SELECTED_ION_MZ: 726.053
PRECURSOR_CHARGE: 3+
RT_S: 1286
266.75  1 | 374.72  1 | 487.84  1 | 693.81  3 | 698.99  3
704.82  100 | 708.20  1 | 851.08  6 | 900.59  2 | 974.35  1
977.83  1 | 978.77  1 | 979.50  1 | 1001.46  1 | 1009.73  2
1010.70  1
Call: (tmt)-M(ox)VPSAAASQNPESEK(tmt)R, probability 0.90
Modified residues: a TMT 6/10/11-plex tag on the N-terminus, oxidation on M1 and a TMT 6/10/11-plex tag on K15
Chemical formula: C85[13C]8H156N24[15N]2O31S
Calculated monoisotopic mass: 2175.1360 Da
Bond coverage: 1 of 15
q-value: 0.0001
Order taken from the database: M1-V2, P3-R16
Peaks accounted for: 851.08: y14^2

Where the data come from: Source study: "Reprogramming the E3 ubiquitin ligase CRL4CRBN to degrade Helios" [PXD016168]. Sample origin: Homo sapiens. Conditions of this sample: run type: fraction series; strain: Jurkat; material: cells; health: T-cell acute lymphoblastic leukemia cell line; time: 4 hours; tmt channels: vehicle (DMSO) x3, ALV1 1 µM, ALV2 1 µM; fraction: 10. Peptides were produced with trypsin as the protease. Recorded with CID fragmentation (instrument: Orbitrap Fusion Lumos). Fragment masses are of low resolution, good to about 0.5 m/z.